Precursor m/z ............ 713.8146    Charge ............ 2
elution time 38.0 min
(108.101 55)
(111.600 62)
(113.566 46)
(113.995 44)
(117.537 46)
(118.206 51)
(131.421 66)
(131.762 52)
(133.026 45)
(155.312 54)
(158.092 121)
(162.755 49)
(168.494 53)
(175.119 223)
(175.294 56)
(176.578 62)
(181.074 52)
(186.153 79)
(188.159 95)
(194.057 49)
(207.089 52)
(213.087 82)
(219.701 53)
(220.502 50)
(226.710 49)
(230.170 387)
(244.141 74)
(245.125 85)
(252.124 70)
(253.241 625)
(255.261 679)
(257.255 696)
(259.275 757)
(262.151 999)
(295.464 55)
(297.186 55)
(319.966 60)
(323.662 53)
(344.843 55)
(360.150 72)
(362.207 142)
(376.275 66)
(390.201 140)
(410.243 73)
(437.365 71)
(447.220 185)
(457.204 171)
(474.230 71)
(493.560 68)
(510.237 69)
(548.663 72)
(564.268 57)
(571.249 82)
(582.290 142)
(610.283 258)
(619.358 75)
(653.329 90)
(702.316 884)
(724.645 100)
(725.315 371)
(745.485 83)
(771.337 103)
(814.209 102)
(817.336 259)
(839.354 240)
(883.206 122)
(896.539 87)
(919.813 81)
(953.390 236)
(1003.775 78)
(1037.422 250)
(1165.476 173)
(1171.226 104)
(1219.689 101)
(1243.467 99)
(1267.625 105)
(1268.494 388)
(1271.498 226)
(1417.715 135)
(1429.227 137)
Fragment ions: y2 262.151, y6 702.316, whole tag 230.170, b4 725.315, y7 817.336, b3 610.283, y9 1037.422, b5 839.354, b6 953.390, y1 175.119, b2 447.220, b8 1165.476, y4-NH3 457.204, a3 582.290, a1 362.207, b1 390.201, y1-NH3 158.092, y2-NH3 245.125, internal PD 213.087, y5-NH3 571.249, y2-H2O 244.141, y3-NH3 360.150, y4 474.230
Peptide matches:
  (+229.16)-C(+57.02)GYN(+0.98)NNPDSR, almost certain
Molecular formula: C54[13C]4H88N17[15N]O22S
Precursor mass error: +0.0 ppm
Intensity explained: 45%
Backbone bonds with an ion: 8 of 9
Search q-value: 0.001
Protein match: Sulfhydryl light chain (MGAL_10B060016, A0A8B6FY03)
Position in protein: 52-61
Taxon: Mytilus galloprovincialis
Observed mass: 1425.615 Da
Order not shown by the fragments: P7-D8

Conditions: The sample derives from Mytilus galloprovincialis. Digestion was done with trypsin. MS used: LTQ Orbitrap Elite.